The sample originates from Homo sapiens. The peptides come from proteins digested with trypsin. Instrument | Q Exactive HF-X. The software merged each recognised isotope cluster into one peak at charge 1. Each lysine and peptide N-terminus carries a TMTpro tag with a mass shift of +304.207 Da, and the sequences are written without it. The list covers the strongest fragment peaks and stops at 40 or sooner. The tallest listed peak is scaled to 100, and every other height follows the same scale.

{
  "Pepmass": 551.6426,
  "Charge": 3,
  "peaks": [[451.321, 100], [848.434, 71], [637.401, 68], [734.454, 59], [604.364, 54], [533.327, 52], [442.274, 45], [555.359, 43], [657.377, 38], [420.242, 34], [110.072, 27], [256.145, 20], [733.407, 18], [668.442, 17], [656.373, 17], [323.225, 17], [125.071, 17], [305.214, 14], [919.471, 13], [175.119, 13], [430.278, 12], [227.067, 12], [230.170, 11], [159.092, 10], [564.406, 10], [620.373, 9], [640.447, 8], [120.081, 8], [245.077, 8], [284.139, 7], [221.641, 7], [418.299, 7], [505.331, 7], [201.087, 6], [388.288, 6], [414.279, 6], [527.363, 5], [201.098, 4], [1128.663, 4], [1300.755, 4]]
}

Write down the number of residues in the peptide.
9 residues in total.

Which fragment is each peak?
451.321  y1
637.401  y2
734.454  y3
420.242  b1
533.327  b2
604.364  b3
733.407  b4
848.434  b5
919.471  b6
620.373  y2-17
505.331  a2
201.087  int. AE
227.067  int. ED-18
245.077  int. ED
256.145  int. PW-28
284.139  int. PW
159.092  imm W
305.214  whole tag

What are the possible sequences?
1. DLAEDAPWK 0.99

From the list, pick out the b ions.
b1, b2, b3, b4, b5 and b6.

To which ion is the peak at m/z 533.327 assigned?
The peak at m/z 533.327 is b2: the first 2 residues (DL), charge 1+.